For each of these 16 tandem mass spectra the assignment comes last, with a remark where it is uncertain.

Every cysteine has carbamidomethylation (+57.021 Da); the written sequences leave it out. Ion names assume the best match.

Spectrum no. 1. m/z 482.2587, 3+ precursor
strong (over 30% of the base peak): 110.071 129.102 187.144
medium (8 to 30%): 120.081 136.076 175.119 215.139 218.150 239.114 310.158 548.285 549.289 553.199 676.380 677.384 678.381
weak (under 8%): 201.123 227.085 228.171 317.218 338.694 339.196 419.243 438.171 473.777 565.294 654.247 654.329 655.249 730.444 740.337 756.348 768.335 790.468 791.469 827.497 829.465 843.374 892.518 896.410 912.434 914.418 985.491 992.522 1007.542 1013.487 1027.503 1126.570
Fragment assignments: 110.071 immonium H | 136.076 immonium Y | 187.144 a2 | 201.123 y2-NH3 | 215.139 b2 | 218.150 y2 | 317.218 y3 | 565.294 y8²⁺ | 756.348 THYK[Biotin] internal | 829.465 y6 | 992.522 y7
Proposed peptides:
1. TLTHYK[Biotin]SAVKA, 70%

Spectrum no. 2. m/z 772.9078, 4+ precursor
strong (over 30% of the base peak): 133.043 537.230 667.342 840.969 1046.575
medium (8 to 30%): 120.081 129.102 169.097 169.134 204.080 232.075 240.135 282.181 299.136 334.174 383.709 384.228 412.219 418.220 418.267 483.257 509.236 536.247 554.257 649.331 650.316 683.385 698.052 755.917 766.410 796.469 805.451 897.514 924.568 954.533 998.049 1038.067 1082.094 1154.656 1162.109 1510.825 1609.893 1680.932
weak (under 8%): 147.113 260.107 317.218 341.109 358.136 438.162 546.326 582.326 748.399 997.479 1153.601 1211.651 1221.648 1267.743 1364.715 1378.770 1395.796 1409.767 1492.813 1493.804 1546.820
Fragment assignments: 129.102 y1-H2O | 133.043 immonium C(cam) | 147.113 y1 | 169.097 AP internal | 204.080 CA-CO internal | 232.075 CA internal | 260.107 VC internal | 299.136 PSN internal | 317.218 y3 | 341.109 b4-NH3 | 358.136 b4 | 412.219 PSNI internal | 418.267 y4 | 438.162 b5-NH3 | 483.257 PSNIA internal | 536.247 b6-H2O | 537.230 b6-NH3 | 546.326 y5 | 554.257 b6 | 582.326 PSNIAV internal | 649.331 b7-H2O | 650.316 b7-NH3 | 667.342 b7 | 683.385 y6 | 698.052 y19³⁺ | 748.399 b8-H2O | 755.917 y13²⁺ | 766.410 b8 | 796.469 y7 | 805.451 y14²⁺ | 840.969 y15²⁺ | 897.514 y16²⁺ | 924.568 y8 | 954.533 y17²⁺ | 997.479 b10 | 998.049 y18²⁺ | 1038.067 y19-NH3²⁺ | 1046.575 y19²⁺ | 1082.094 y20²⁺ | 1153.601 y21-NH3²⁺ | 1154.656 y10 | 1162.109 y21²⁺ | 1211.651 y22²⁺ | 1267.743 y11 | 1378.770 y12-NH3 | 1395.796 y12 | 1492.813 y13-H2O | 1493.804 y13-NH3 | 1510.825 y13 | 1609.893 y14 | 1680.932 y15
Proposed peptides:
1. QGN[Deamidated]GPVLVCAPSNIAVDQLTEKIHQTGLK, 95%
Modified residues: deamidation on N3
Calculated mass: 3087.6023 Da
Explained intensity: 86%
Bond coverage: 22 of 28
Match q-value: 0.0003

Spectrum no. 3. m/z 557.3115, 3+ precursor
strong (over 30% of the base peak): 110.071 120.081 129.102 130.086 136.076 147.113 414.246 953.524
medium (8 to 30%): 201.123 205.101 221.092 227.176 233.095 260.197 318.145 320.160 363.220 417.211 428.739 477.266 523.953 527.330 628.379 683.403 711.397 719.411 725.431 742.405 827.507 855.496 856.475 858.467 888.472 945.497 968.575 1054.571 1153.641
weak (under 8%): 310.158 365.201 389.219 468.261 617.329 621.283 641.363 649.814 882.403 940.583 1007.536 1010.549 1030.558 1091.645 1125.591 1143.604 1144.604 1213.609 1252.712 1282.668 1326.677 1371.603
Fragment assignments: 120.081 immonium F | 363.220 y7²⁺ | 414.246 y4 | 527.330 y5 | 628.379 y6 | 683.403 a4 | 711.397 b4 | 725.431 y7 | 858.467 b5 | 945.497 b6 | 1125.591 b8-H2O | 1143.604 b8 | 1144.604 b8 iso1
Proposed peptides:
1. RK[Biotin]TVFSPTLPAAR, 85%
Modified residues: biotinylation on K2
Calculated mass: 1668.9134 Da
Explained intensity: 27%
Bond coverage: 6 of 12
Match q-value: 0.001

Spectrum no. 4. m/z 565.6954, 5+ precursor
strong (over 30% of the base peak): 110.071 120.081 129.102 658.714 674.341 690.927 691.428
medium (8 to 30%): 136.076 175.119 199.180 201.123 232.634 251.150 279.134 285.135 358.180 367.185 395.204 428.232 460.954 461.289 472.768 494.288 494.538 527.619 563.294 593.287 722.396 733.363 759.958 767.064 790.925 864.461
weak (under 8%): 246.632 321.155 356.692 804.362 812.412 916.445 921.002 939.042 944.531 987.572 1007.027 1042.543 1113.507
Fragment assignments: 110.071 immonium H | 120.081 immonium F | 175.119 y1 | 321.155 b5²⁺ | 527.619 y12³⁺ | 722.396 y11²⁺ | 790.925 y12²⁺ | 812.412 y20³⁺ | 864.461 y13²⁺ | 921.002 y14²⁺ | 1007.027 y16²⁺ | 1042.543 y17²⁺
Proposed peptides:
1. LQFHDVAGDIFHQQCKRNELVIR via the M+1 peak, 90%
Modified residues: only the fixed ones
Calculated mass: 2822.4399 Da
Explained intensity: 22%
Bond coverage: 9 of 22
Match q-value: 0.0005

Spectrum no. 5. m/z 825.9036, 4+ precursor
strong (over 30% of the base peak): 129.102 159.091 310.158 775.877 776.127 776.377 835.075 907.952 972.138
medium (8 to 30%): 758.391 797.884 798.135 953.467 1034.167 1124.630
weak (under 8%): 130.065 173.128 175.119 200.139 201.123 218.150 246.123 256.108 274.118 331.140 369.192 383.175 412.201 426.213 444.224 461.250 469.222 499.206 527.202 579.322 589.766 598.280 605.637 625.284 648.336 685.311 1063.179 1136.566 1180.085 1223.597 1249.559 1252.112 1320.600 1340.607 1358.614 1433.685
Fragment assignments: 159.091 immonium W | 173.128 a2 | 175.119 y1 | 200.139 AK internal | 201.123 b2 | 246.123 SW-CO internal | 256.108 SW-H2O internal | 274.118 SW internal | 331.140 SWG internal | 369.192 b3-H2O | 412.201 GK[Biotin] internal | 426.213 b4-H2O | 444.224 b4 | 469.222 GK[Biotin]G internal | 579.322 y11²⁺ | 598.280 WGK[Biotin] internal | 605.637 y18³⁺ | 648.336 y19³⁺ | 685.311 SWGK[Biotin] internal | 758.391 y15²⁺ | 775.877 y30⁴⁺ | 776.127 y30⁴⁺ iso1 | 776.377 y30⁴⁺ iso2 | 835.075 y27³⁺ | 907.952 y18²⁺ | 972.138 y29³⁺ | 1034.167 y30³⁺ | 1063.179 y31³⁺ | 1136.566 y24²⁺ | 1180.085 y25²⁺ | 1223.597 y26²⁺ | 1252.112 y27²⁺ | 1340.607 b13-H2O | 1358.614 b13
Proposed peptides:
1. LSWGK[Biotin]GSSGGSGAKPSDAASEAARPATSTLNR, 40%

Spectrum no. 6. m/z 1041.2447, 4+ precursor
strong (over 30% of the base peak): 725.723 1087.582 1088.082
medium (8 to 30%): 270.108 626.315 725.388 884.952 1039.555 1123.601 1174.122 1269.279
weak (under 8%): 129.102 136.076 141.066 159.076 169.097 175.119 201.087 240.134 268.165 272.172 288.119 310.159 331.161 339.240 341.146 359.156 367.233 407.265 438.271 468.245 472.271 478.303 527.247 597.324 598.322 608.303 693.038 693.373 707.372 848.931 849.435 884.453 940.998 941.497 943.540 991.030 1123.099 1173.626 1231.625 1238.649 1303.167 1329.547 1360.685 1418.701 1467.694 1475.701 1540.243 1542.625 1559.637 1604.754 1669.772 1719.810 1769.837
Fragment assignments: 136.076 immonium Y | 141.066 b2-H2O | 159.076 b2 | 175.119 y1 | 240.134 APA internal | 268.165 PAV internal | 270.108 b3-H2O | 288.119 b3 | 331.161 a4 | 341.146 b4-H2O | 359.156 b4 | 367.233 PAVV internal | 407.265 PPVI internal | 478.303 PPVIA internal | 527.247 b6 | 597.324 PAVVTE internal | 598.322 a7 | 608.303 b7-H2O | 626.315 b7 | 693.038 y16³⁺ | 693.373 y16³⁺ iso1 | 707.372 b8-H2O | 725.388 b8 | 848.931 y12²⁺ | 849.435 y12²⁺ iso1 | 884.453 y13²⁺ | 884.952 y13²⁺ iso1 | 940.998 y14²⁺ | 941.497 y14²⁺ iso1 | 1087.582 y17²⁺ | 1088.082 y17²⁺ iso1 | 1123.099 y18²⁺ | 1173.626 y19²⁺ | 1174.122 y19²⁺ iso1 | 1231.625 y8
Proposed peptides:
1. GTEAPAVVTEEEDDDEETAPPVIAPRPDHTK[Biotin]SIYTR, 35%

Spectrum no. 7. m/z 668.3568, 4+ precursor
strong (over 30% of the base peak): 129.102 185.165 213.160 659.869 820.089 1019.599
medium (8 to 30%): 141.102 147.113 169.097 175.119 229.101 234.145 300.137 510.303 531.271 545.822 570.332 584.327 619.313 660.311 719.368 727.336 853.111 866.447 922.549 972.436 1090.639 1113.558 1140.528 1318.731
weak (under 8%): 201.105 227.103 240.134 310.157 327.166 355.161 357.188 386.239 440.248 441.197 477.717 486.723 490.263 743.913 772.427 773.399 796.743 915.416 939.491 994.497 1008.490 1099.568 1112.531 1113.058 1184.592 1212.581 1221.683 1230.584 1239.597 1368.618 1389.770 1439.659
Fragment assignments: 129.102 y1-H2O | 141.102 PA-CO internal | 147.113 y1 | 169.097 PA internal | 185.165 a2 | 201.105 PM-CO internal | 213.160 b2 | 229.101 PM internal | 234.145 y2 | 300.137 APM internal | 327.166 TGPA internal | 357.188 AER internal | 440.248 y13³⁺ | 510.303 y10²⁺ | 545.822 y11²⁺ | 659.869 y13²⁺ | 743.913 y15²⁺ | 772.427 y16²⁺ | 820.089 y25³⁺ | 853.111 y26³⁺ | 922.549 y9 | 939.491 b9 | 994.497 y21-NH3²⁺ | 1019.599 y10 | 1090.639 y11 | 1184.592 b12 | 1221.683 y12 | 1318.731 y13 | 1389.770 y14
Proposed peptides:
1. IVAERPGTN[Deamidated]STGPAPMAPPRAPGPLSK, 80%
2. IVAER[Deamidated]PGTNSTGPAPMAPPRAPGPLSK, 10%

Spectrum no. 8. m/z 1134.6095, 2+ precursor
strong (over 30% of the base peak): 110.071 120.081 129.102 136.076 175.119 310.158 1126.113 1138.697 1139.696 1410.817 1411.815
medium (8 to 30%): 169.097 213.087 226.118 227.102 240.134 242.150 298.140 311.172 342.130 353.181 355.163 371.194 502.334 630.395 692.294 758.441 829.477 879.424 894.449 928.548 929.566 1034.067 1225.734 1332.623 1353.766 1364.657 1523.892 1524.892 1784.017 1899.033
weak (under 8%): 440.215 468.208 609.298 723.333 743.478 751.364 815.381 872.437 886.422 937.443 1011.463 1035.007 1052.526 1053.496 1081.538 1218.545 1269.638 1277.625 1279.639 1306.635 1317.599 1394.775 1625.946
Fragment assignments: 175.119 y1 | 242.150 b2 | 353.181 b3-H2O | 371.194 b3 | 468.208 b4-NH3 | 502.334 y4 | 630.395 y5 | 743.478 y6 | 928.548 y8 | 1126.113 prec-NH3²⁺ | 1138.697 y10 | 1139.696 y10 iso1 | 1225.734 y11 | 1394.775 y13-NH3 | 1411.815 y13 | 1524.892 y14 | 1625.946 y15 | 1784.017 y17
Proposed peptides:
1. QLENGTTLGQ[Deamidated]SPLGQIQLTIR, 55%
2. QLEN[Deamidated]GTTLGQSPLGQIQLTIR, 40%

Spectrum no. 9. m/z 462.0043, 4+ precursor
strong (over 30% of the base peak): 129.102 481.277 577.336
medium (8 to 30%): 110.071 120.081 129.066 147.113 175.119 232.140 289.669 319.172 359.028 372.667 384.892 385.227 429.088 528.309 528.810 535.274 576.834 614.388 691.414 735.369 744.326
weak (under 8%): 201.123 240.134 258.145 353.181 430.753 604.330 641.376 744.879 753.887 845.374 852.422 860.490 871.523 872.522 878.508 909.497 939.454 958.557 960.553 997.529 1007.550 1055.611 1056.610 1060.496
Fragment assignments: 110.071 immonium H | 175.119 y1 | 232.140 y2 | 372.667 y7²⁺ | 535.274 y15³⁺ | 744.326 y7 | 744.879 y14-H2O²⁺ | 753.887 y14²⁺ | 845.374 y8 | 1060.496 y10
Proposed peptides:
1. KIPPLVHSKTPEGNN[Deamidated]GR, 80%
2. KIPPLVHSKTPEGN[Deamidated]NGR, 15%

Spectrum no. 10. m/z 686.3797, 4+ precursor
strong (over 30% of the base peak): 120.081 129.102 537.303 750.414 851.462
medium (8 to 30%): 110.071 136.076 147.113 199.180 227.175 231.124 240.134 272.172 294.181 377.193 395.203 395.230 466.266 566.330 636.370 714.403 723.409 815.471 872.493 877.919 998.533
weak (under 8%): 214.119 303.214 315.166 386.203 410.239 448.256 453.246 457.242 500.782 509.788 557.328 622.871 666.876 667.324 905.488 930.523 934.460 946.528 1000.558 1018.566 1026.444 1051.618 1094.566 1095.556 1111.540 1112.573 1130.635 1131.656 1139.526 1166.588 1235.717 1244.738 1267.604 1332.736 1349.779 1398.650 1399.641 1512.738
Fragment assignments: 110.071 immonium H | 120.081 immonium F | 129.102 y1-H2O | 147.113 y1 | 199.180 IL-CO internal | 214.119 NV internal | 227.175 IL internal | 240.134 b2-H2O | 294.181 y2 | 315.166 TNV internal | 377.193 b3-H2O | 386.203 SIAN internal | 395.203 b3 | 395.230 y3 | 448.256 y4-H2O | 453.246 b8²⁺ | 466.266 y4 | 500.782 b9-H2O²⁺ | 509.788 b9²⁺ | 537.303 y5 | 557.328 b10-H2O²⁺ | 566.330 b10²⁺ | 622.871 b11²⁺ | 636.370 y6 | 714.403 b14-H2O²⁺ | 723.409 b14²⁺ | 750.414 y7 | 815.471 b16²⁺ | 851.462 y8 | 872.493 b17²⁺ | 905.488 b8 | 998.533 y9 | 1000.558 b9-H2O | 1018.566 b9 | 1094.566 y10-H2O | 1095.556 y10-NH3 | 1112.573 y10 | 1131.656 b10 | 1166.588 y11-NH3 | 1244.738 b11
Proposed peptides:
1. EKHPDGKILIIGGSIANFTNVAATFK via the M+1 peak, 99%
Modified residues: none
Calculated mass: 2740.4912 Da
Explained intensity: 81%
Bond coverage: 16 of 25
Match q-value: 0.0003

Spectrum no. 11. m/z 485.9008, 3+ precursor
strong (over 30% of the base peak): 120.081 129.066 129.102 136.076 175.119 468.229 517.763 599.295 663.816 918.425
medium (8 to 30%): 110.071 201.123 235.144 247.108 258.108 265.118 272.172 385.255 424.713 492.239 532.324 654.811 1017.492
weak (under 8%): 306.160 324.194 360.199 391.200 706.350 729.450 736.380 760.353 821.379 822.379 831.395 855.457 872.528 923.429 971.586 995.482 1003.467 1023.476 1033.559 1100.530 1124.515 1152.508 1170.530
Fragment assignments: 129.066 b2 | 136.076 immonium Y | 175.119 y1 | 258.108 b3 | 306.160 y2 | 424.713 y6²⁺ | 468.229 y7²⁺ | 492.239 y3 | 517.763 y8²⁺ | 599.295 y9²⁺ | 654.811 y10-H2O²⁺ | 663.816 y10²⁺ | 760.353 y5-NH3 | 831.395 y6-NH3 | 918.425 y7-NH3 | 1017.492 y8-NH3
Proposed peptides:
1. GAEYVSAREWMR via the M+1 peak, 99%
Modified residues: none
Calculated mass: 1453.6772 Da
Explained intensity: 67%
Bond coverage: 8 of 11
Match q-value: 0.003

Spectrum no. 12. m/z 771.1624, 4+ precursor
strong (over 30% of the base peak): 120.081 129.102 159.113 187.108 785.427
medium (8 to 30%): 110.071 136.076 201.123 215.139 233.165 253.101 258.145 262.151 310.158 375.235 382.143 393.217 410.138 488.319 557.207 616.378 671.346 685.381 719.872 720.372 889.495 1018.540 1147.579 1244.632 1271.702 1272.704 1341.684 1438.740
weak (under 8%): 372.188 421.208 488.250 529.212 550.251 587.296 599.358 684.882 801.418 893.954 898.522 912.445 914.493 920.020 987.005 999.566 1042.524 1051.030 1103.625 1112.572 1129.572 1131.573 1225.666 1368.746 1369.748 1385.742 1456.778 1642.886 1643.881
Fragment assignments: 120.081 immonium F | 159.113 a2 | 187.108 b2 | 201.123 LS internal | 258.145 b3 | 262.151 y2 | 372.188 b4 | 375.235 y3 | 421.208 PPPE internal | 488.319 y4 | 550.251 PPPEE internal | 616.378 y5 | 671.346 y11²⁺ | 719.872 y12²⁺ | 720.372 y12²⁺ iso1 | 889.495 y7 | 999.566 b10 | 1018.540 y8 | 1129.572 y9-H2O | 1147.579 y9 | 1244.632 y10 | 1341.684 y11 | 1438.740 y12 | 1642.886 b16 | 1643.881 b16 iso1
Proposed peptides:
1. SVANPAFLKASEKDIAPPPEECLQLLSR via the M+1 peak, 90%
Modified residues: only the fixed ones
Calculated mass: 3079.6012 Da
Explained intensity: 51%
Bond coverage: 14 of 27
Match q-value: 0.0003

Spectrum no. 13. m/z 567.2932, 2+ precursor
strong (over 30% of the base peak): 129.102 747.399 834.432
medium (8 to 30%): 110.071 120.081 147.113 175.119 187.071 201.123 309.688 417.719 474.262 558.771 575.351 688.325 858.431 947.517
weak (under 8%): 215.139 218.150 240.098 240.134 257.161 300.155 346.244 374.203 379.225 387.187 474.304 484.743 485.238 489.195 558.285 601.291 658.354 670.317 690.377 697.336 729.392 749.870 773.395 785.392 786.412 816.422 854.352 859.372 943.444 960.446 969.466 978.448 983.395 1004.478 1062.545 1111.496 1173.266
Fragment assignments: 129.102 y1-H2O | 147.113 y1 | 187.071 b2 | 201.123 y2-NH3 | 218.150 y2 | 257.161 QK internal | 300.155 b3 | 346.244 y3 | 374.203 y7²⁺ | 387.187 b4 | 417.719 y8²⁺ | 474.262 y9²⁺ | 474.304 y4 | 485.238 b10-H2O²⁺ | 558.285 prec-H2O²⁺ | 575.351 y5 | 690.377 y6 | 729.392 y7-H2O | 747.399 y7 | 816.422 y8-H2O | 834.432 y8 | 947.517 y9 | 969.466 b10-H2O | 1062.545 y10
Proposed peptides:
1. ADISGDTQKAK, 99%
Modified residues: none
Calculated mass: 1132.5724 Da
Explained intensity: 66%
Bond coverage: 10 of 10
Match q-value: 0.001
Specificity: one end was not made by the enzyme

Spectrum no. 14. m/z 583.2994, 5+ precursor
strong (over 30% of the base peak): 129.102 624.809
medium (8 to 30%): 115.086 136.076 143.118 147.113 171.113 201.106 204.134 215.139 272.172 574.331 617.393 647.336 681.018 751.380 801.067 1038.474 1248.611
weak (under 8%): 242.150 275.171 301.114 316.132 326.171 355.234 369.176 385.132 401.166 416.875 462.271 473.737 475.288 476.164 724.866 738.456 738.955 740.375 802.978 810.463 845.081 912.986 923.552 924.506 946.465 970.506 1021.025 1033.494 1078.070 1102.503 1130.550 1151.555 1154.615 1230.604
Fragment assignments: 129.102 y1-H2O | 143.118 a2 | 147.113 y1 | 171.113 b2 | 204.134 y2 | 242.150 IAG internal | 275.171 y3 | 316.132 PMS internal | 475.288 y5 | 476.164 PMSC internal | 647.336 y20³⁺ | 681.018 y21³⁺ | 801.067 y24³⁺ | 912.986 y19²⁺ | 970.506 y20²⁺ | 1021.025 y21²⁺ | 1154.615 y12
Proposed peptides:
1. AVIPMSCITN[Deamidated]GSGANRKPSHTSAVSIAGK, 85%
Modified residues: deamidation on N10
Calculated mass: 2911.4644 Da
Explained intensity: 37%
Bond coverage: 10 of 28
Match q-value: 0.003

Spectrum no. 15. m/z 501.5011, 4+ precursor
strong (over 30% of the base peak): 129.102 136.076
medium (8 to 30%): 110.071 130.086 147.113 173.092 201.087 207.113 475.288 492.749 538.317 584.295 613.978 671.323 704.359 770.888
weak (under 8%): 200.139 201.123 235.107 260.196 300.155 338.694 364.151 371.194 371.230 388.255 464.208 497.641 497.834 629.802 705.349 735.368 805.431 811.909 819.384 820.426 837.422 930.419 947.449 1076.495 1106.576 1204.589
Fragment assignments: 110.071 immonium H | 129.102 y1-H2O | 130.086 y1-NH3 | 136.076 immonium Y | 147.113 y1 | 173.092 AE-CO internal | 200.139 AK internal | 201.087 AE internal | 207.113 a2 | 235.107 b2 | 260.196 y2 | 300.155 AEV internal | 364.151 b3 | 371.194 AEVA internal | 371.230 y3-NH3 | 388.255 y3 | 475.288 y4 | 584.295 b10-NH3²⁺ | 613.978 y16³⁺ | 671.323 y11²⁺ | 704.359 y6 | 735.368 y12²⁺ | 770.888 y13²⁺ | 811.909 y14-NH3²⁺ | 819.384 y7 | 820.426 y14²⁺ | 930.419 y8-NH3 | 947.449 y8 | 1076.495 y9 | 1204.589 y10
Proposed peptides:
1. YAEVAKHKEQN[Deamidated]NDSQLK, 80%
2. YAEVAKHKEQNN[Deamidated]DSQLK, 15%

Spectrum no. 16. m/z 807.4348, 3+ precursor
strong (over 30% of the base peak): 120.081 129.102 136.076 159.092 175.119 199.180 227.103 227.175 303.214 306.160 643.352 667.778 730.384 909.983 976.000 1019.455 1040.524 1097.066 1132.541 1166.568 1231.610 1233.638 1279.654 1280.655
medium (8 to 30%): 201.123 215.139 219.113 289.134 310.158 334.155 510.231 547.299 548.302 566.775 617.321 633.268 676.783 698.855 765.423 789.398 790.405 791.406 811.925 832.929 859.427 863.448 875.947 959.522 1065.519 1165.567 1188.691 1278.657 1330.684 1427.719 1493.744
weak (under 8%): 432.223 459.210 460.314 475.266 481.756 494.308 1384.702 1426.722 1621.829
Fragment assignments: 136.076 immonium Y | 175.119 y1 | 199.180 a2 | 201.123 SL internal | 227.175 b2 | 303.214 y2 | 459.210 ESLE internal | 510.231 y8²⁺ | 566.775 y9²⁺ | 643.352 y5 | 730.384 y6 | 859.427 y7 | 875.947 y14²⁺ | 976.000 y16²⁺ | 1019.455 y8 | 1040.524 y17²⁺ | 1097.066 y18²⁺ | 1132.541 y9 | 1188.691 b10 | 1231.610 y10 | 1330.684 y11 | 1493.744 y12 | 1621.829 y13
Proposed peptides:
1. LLIESLEKYVVLCESPQDKR via the M+1 peak, 99%
Modified residues: only the fixed ones
Calculated mass: 2418.2828 Da
Explained intensity: 45%
Bond coverage: 15 of 19
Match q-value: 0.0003

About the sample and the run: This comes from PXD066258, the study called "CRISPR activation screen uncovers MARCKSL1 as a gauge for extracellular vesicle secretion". The specimen is from Homo sapiens. The digestion used trypsin. The data were collected using HCD fragmentation.